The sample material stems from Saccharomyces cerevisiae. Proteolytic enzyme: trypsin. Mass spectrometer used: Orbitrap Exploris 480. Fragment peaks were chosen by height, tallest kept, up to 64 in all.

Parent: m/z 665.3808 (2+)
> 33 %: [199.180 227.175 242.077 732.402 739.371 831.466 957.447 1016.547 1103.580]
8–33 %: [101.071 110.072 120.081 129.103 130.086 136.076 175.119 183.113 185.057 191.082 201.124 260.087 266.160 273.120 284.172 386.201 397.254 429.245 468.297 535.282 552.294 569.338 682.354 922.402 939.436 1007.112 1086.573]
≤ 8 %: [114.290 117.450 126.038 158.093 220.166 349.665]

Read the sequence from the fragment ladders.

For the precursor at m/z 665.3808 in charge state 2+, the neutral mass is 1328.747 Da.

With water plus a proton (19.018) as the starting point, the y ladder from the C-terminus reads:
y2 284.172: +265.154 = a gap that could be H + K
y3 397.254: +113.082 = L/I
y4 468.297: +71.043 = A
y5 569.338: +101.041 = T
y6 732.402: +163.064 = Y
y7 831.466: +99.064 = V
y9 1016.547: +185.081 = a gap that could be A + N, or G + Q
y10 1103.580: +87.033 = S
MH+ minus the last y ion: 226.17 = a mass that would fit L/I + L/I

These singly charged ions give only part of the sequence: [226.17 Da]S[185.081 Da]VYTAL[265.154 Da]. Any L could be I.

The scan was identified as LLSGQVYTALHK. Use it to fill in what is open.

The gap of 226.17 is LL, calculated 226.168.
The gap of 185.081 is GQ, calculated 185.080.
The gap of 265.154 is HK, calculated 265.154.
Peptide mass: 1328.745 Da (calculated).

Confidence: 99%
Fragment matches: 1103.580 = y10, 199.180 = a2, 732.402 = y6, 227.175 = b2, 831.466 = y7, 1016.547 = y9, 284.172 = y2, 136.076 = Imm-Y, 569.338 = y5, 129.103 = y1-H2O, 101.071 = Imm-Q, 273.120 = int SGQ, 110.072 = Imm-H, 183.113 = int LS-H2O, 397.254 = y3, 552.294 = y10^2, 266.160 = y2-H2O, 386.201 = int LSGQ, 201.124 = int LS, 130.086 = y1-NH3, 468.297 = y4